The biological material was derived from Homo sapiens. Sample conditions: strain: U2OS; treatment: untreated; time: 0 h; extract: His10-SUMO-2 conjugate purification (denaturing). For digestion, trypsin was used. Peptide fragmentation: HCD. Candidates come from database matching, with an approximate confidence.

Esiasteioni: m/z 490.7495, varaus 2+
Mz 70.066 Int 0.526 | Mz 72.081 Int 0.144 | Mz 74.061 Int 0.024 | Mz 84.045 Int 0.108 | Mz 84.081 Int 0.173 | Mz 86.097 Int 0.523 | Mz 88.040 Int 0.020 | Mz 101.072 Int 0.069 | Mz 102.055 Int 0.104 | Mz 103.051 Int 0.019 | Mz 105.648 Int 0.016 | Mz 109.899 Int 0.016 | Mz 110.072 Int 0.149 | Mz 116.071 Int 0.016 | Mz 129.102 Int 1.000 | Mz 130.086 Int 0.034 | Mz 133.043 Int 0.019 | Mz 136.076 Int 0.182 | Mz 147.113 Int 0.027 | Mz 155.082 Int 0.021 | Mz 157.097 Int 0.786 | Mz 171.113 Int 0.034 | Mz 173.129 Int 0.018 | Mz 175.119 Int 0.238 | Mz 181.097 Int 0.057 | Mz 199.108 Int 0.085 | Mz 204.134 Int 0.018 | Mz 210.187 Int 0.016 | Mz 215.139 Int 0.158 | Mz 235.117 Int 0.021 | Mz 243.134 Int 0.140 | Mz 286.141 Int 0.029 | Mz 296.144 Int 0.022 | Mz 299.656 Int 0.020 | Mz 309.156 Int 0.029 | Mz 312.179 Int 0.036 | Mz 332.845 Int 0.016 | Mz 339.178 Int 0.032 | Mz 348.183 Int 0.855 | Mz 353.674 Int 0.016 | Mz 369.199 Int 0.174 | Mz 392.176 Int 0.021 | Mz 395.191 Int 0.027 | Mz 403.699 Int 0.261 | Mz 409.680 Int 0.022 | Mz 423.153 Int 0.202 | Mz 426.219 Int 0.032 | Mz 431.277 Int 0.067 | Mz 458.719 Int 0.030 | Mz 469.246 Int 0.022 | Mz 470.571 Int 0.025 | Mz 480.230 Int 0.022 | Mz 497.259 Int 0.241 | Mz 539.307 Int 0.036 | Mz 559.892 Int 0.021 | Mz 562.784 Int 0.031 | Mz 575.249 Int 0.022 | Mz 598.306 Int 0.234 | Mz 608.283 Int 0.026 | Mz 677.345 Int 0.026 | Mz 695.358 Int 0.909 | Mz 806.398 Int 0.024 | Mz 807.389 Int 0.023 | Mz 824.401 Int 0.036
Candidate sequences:
1. (carb)-LEPTQGHR [99%]
Elemental formula: C40H65N15O14; Calculated mass: 979.4835 Da; Precursor mass error: +0.9 ppm; Share of listed intensity explained: 79%; Bond coverage: 7 of 7; From protein: Cyclin-T1 (CCNT1, O60563); Order taken from the database: none
Peak labels:
ion	m/z
Imm-P	70.07
Imm-T	74.06
Imm-E-H2O	84.05
Imm-L/I	86.10
Imm-Q	101.07
Imm-E	102.06
Imm-H	110.07
a1	129.10
b1	157.10
internal PT-CO	171.11
y1	175.12
internal PT-H2O	181.10
internal PT	199.11
b2	286.14
y5++	299.66
y2	312.18
y6-H2O++	339.18
y6++	348.18
y3	369.20
b7++	403.70
y4-NH3	480.23
y4	497.26
y5	598.31
y6-H2O	677.35
y6	695.36
y7-H2O	806.40
y7	824.40